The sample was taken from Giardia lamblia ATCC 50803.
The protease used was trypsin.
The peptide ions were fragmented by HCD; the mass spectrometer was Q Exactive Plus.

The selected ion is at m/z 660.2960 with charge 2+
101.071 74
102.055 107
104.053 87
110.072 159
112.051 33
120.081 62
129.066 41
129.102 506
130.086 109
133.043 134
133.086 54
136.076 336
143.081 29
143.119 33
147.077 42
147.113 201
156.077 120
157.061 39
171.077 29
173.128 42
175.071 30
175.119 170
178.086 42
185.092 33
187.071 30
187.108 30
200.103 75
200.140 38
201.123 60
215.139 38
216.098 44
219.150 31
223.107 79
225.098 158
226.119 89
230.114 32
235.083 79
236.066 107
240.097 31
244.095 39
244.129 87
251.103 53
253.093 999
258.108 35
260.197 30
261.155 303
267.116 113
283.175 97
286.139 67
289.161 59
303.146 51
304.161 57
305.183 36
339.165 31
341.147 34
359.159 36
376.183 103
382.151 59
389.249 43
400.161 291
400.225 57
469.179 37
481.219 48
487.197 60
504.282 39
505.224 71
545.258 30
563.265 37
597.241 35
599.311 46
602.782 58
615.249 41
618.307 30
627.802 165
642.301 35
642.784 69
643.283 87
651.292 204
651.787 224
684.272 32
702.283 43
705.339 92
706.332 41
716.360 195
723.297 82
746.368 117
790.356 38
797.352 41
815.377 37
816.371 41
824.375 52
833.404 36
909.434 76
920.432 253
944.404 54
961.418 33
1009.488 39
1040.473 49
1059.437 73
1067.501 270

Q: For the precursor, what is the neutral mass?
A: 1318.577 Da, from (m/z − 1.00728) × 2.

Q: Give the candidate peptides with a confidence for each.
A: DHFSQSLEDNK [secure]

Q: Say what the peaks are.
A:
- 101.071: imm Q
- 102.055: imm E
- 110.072: imm H
- 120.081: imm F
- 129.102: y1-H2O
- 130.086: y1-NH3
- 147.113: y1
- 173.128: internal SL-CO
- 201.123: internal SL
- 216.098: internal SQ
- 225.098: a2
- 235.083: b2-H2O
- 244.129: y2-NH3
- 253.093: b2
- 261.155: y2
- 359.159: y3-NH3
- 376.183: y3
- 382.151: b3-H2O
- 400.161: b3
- 469.179: b4-H2O
- 487.197: b4
- 505.224: y4
- 597.241: b5-H2O
- 602.782: y10²⁺
- 615.249: b5
- 618.307: y5
- 651.292: precursor-H2O²⁺
- 651.787: precursor-NH3²⁺
- 684.272: b6-H2O
- 702.283: b6
- 705.339: y6
- 797.352: b7-H2O
- 816.371: y7-NH3
- 833.404: y7
- 920.432: y8
- 944.404: b8
- 1059.437: b9
- 1067.501: y9

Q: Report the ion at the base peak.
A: The peak at m/z 253.093 is the ion b2, which here means the first 2 residues (DH), charge 1+.